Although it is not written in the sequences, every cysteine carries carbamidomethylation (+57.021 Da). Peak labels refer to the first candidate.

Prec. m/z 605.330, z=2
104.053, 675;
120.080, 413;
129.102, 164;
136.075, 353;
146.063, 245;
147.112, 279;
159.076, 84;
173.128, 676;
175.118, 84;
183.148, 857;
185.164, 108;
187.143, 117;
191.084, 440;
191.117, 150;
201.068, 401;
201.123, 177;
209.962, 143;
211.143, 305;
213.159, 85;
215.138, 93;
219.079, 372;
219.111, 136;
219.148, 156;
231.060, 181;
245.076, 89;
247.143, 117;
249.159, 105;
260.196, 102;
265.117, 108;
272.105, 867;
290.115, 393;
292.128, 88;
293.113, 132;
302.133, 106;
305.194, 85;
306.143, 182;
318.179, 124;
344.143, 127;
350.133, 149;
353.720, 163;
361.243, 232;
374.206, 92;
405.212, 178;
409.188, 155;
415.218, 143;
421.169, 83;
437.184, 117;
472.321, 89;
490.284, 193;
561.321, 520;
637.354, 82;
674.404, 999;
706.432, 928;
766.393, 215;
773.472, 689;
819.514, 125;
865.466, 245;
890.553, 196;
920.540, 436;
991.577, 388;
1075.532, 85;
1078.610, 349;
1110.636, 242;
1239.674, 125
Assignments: 147.112 = y1 | 260.196 = y2 | 361.243 = y3 | 490.284 = y4 | 561.321 = y5 | 674.404 = y6 | 773.472 = y7 | 920.540 = y8 | 991.577 = y9 | 1078.610 = y10 | 219.079 = b2 | 290.115 = b3 | 437.184 = b4 | 129.102 = y1-H2O | 201.068 = b2-H2O | 272.105 = b3-H2O | 191.084 = a2 | 409.188 = a4 | 159.076 = SA internal | 185.164 = VI-CO internal | 187.143 = TL-CO internal | 191.117 = AF-CO internal | 213.159 = VI internal | 215.138 = TL internal | 219.111 = AF internal | 219.148 = FV-CO internal | 247.143 = FV internal | 302.133 = AET internal | 306.143 = SAF internal | 318.179 = AFV internal | 405.212 = SAFV internal | 415.218 = IAET internal | 104.053 = imm. M | 120.080 = imm. F
Candidates, best first:
- MSAFVIAETLK: 99%
Formula: C55H92N12O16S | Theoretical neutral mass: 1208.6475 Da

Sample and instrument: The sample was obtained from Actinia fragacea. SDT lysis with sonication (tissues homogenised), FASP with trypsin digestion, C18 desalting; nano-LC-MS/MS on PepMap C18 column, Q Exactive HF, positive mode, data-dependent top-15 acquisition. Recorded for this sample: extract: SDT buffer protein extract, trypsin digest. Digestion was done with trypsin. Data were collected on Q Exactive HF.